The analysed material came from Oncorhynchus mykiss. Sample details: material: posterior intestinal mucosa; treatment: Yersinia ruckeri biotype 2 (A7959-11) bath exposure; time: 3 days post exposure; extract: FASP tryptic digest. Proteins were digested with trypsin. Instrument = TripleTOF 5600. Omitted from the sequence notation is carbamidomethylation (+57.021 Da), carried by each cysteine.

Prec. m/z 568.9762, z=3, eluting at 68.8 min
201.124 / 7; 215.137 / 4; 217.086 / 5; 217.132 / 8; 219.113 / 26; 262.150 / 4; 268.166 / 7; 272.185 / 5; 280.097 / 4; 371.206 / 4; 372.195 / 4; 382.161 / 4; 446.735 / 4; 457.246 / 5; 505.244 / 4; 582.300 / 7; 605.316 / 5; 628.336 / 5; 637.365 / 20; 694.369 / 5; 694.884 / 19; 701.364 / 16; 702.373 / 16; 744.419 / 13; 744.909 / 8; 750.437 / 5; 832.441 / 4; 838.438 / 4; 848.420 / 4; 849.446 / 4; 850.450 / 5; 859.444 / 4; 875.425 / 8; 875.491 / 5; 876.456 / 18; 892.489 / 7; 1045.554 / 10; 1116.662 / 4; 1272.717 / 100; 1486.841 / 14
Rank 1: AFVDPLGLPGRPFYR
Probability: 0.90
Next best: none close
Mods: none; Calculated mass: 1703.9148 Da; Bond coverage: 5 of 14; Neutral mass: 1703.907 Da
Explained peaks:
219.113 → b2
268.166 → int. PLG
446.735 → y7 2+
582.300 → y4
694.369 → y12 2+
892.489 → y7
1045.554 → y9-NH3
1272.717 → y11
1486.841 → y13